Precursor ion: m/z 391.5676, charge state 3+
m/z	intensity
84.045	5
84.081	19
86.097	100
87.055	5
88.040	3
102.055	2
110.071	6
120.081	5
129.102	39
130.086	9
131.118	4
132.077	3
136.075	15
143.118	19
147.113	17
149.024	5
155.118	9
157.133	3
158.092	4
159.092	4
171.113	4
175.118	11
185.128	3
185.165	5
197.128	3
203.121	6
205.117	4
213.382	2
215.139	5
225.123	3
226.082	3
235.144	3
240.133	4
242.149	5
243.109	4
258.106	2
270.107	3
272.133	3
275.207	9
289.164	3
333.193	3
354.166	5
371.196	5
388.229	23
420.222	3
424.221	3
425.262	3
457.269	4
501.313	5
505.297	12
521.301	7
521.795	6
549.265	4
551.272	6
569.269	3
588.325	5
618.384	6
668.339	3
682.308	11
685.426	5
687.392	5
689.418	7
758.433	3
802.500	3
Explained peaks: 84.045 (E-H2O immonium), 84.081 (K-NH3 immonium), 86.097 (L/I immonium), 102.055 (E immonium), 129.102 (y1-H2O), 130.086 (y1-NH3), 147.113 (y1), 225.123 (b2-NH3), 242.149 (b2), 275.207 (y2), 354.166 (b3-NH3), 371.196 (b3), 457.269 (y8-H2O++), 505.297 (y4), 521.301 (y9-H2O++), 521.795 (y9-NH3++), 618.384 (y5), 689.418 (y6), 802.500 (y7)
Proposed sequence: IQELALTEKK
Confidence: very high
Mods: none; Precursor error: -0.2 ppm; Cleavages seen: 7 of 9; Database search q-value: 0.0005; Stretches of unproven order: I1-Q2, T7-E8

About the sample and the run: The sample under study is from Maribacter sp. MAR_2009_72. Experimental condition: strain: MAR_2009_72 (DSM 29384); material: cells; medium: HaHa_100V with 0.3 g/L casamino acids; treatment: galactose; dose: 2 g/L; time: harvest at OD600 0.25. Digestion enzyme: trypsin. MS instrument: Q Exactive HF | fragmentation: HCD.